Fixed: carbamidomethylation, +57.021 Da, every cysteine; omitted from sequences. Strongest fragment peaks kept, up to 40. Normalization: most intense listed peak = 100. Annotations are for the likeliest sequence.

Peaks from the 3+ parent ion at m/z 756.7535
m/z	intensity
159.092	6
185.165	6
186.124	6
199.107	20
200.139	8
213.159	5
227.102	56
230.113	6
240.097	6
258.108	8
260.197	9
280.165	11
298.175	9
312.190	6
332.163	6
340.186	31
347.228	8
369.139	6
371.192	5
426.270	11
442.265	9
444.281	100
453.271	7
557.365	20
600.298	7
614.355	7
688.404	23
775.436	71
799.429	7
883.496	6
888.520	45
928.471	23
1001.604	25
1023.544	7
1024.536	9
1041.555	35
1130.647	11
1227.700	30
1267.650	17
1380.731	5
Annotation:
199.107  internal PE-28
200.139  b2
227.102  internal PE
230.113  internal TQ
240.097  internal QE-18
258.108  internal QE
260.197  y2
280.165  internal LPS-18
298.175  internal LPS
332.163  internal LSM
340.186  internal ELP
347.228  y3
371.192  internal QEL
426.270  y4-18
442.265  b4
444.281  y4
453.271  internal LPEI
557.365  y5
614.355  y11(2+)
688.404  y6
775.436  y7
799.429  b7
888.520  y8
928.471  b8
1001.604  y9
1023.544  b9-18
1024.536  b9-17
1041.555  b9
1130.647  y10
1227.700  y11
1267.650  b11
1380.731  b12
Rank 1: AKELTQQELPEILSMLPSLK
Assignment confidence: 99%
Calculated monoisotopic mass: 2267.2447 Da; Mass error: -2.6 ppm; Intensity explained: 93%; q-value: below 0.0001; From protein: phosphoethanolamine N-methyltransferase (pmt, A0A8C4GPJ6); Organism: Dicentrarchus labrax; Measured neutral mass: 2267.239 Da; Order taken from the database: A1-K2, E3-L4, T5-Q7, L19-K20

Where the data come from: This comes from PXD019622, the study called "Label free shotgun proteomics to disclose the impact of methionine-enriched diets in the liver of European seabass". Sample organism: Dicentrarchus labrax. Experimental condition: material: liver; time: 85 days of feeding. The protease here was trypsin. Instrument: Q Exactive.